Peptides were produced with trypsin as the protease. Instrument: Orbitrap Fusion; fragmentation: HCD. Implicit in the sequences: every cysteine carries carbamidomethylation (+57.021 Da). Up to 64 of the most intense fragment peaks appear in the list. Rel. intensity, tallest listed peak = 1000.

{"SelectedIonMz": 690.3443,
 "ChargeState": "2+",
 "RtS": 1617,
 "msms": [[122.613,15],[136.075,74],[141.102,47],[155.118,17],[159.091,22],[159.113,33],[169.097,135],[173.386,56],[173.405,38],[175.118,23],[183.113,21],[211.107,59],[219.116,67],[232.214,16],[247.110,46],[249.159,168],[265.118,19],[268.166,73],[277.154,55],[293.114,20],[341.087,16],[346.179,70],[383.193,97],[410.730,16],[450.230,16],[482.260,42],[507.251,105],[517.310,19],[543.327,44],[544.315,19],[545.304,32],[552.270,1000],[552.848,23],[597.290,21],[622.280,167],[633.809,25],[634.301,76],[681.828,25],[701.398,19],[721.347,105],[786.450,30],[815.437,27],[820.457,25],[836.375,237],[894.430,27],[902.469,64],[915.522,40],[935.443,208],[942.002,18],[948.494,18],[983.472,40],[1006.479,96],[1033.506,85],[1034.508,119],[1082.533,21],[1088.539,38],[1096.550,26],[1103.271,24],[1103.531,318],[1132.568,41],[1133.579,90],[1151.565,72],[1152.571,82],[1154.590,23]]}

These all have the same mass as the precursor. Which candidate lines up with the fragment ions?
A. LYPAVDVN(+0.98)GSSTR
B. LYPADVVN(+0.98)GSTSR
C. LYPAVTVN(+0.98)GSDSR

A fits best. Tally of matched b and y ions: 13 for A, 11 for B and 9 for C.

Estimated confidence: very high
Peak labels:
552.270  y11^2
1103.531  y11
836.375  y8
935.443  y9
249.159  a2
622.280  y6
169.097  internal PA
721.347  y7
507.251  y5
383.193  internal PAVD
1006.479  y10
136.075  immonium Y
268.166  internal PAV
277.154  b2
141.102  internal PA-CO
482.260  internal PAVDV
633.809  y12^2
681.828  precursor-NH3^2
175.118  y1
597.290  internal PAVDVN(+0.98)
544.315  b5
450.230  y4